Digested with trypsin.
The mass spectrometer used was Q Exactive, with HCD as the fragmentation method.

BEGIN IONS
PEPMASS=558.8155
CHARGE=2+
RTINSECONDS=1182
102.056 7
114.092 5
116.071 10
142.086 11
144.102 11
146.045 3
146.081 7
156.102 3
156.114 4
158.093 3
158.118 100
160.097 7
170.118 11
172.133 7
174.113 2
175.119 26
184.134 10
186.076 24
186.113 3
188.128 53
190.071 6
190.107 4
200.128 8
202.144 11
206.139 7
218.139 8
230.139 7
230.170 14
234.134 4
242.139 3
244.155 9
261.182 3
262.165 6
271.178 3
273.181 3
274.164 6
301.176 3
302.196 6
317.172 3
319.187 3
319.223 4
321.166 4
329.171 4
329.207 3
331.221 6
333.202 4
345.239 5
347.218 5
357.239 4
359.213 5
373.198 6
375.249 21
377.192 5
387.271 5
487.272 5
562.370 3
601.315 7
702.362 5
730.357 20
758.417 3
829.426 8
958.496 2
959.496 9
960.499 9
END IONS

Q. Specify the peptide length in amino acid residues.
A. Number of residues: 7.

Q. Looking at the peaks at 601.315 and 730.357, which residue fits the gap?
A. The difference is 129.042, which corresponds to glutamate (E), residue mass 129.043.

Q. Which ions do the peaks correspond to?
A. y1 +R at 175.119, y3 +VI at 387.271, y6 +QNE at 758.417, b1 +(tmt)-E at 359.213, b2 +Q at 487.272, b3 +N at 601.315, b4 +E at 730.357, b5 +V at 829.426, y1-NH3 at 158.093, y2-NH3 at 271.178, a1 at 331.221, a4 at 702.362, immonium E at 102.056, intact tag at 230.170

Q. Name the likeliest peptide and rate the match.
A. (tmt)-EQNEVIR, 98%